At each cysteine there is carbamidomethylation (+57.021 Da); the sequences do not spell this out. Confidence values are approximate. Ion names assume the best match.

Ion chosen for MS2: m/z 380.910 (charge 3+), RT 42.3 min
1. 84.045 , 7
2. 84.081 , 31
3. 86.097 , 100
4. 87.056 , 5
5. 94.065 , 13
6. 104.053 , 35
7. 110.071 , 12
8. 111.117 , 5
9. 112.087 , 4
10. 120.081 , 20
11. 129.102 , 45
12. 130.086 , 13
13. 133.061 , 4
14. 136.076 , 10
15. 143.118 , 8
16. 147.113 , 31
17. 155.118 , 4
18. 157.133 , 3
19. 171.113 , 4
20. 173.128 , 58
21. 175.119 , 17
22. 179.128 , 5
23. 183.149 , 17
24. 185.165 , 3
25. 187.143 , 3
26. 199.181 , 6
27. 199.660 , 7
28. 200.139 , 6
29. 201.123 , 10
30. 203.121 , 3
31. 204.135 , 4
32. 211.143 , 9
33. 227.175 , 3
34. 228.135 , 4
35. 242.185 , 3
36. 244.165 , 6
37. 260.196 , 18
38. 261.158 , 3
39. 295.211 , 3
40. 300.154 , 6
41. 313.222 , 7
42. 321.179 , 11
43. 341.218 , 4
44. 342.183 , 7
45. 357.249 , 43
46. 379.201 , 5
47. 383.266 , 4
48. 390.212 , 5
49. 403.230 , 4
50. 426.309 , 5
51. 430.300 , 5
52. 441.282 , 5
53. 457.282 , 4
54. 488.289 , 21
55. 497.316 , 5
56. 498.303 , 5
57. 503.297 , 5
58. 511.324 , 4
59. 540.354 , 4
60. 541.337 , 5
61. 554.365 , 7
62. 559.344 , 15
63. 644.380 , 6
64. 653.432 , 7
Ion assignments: 147.113: y1 +K | 260.196: y2 +L | 357.249: y3 +P | 179.128: y3(2+) | 488.289: y4 +M | 644.380: y6 +GV | 200.139: b2 +AK | 313.222: b3 +I | 426.309: b4 +I | 554.365: b6 +AG | 653.432: b7 +V | 129.102: y1-H2O | 130.086: y1-NH3 | 242.185: y2-H2O | 295.211: b3-H2O | 183.149: int(PL-CO) | 199.181: int(II-CO) | 211.143: int(PL) | 227.175: int(II) | 228.135: int(AGV) | 341.218: int(IAGV) | 342.183: int(MPL) | 84.081: immonium K-NH3 | 86.097: immonium L/I | 104.053: immonium M
Proposed peptide: AKIIAGVMPLK - near certain
Molecular formula: C53H97N13O12S
Order not fixed by the main ion series: A1-K2

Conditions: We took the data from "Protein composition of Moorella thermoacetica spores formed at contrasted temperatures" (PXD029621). Origin (species): Moorella thermoacetica ATCC 39073. Proteins were cut into peptides with trypsin. Peptides were fragmented with HCD and the spectra were recorded on Exactive Plus.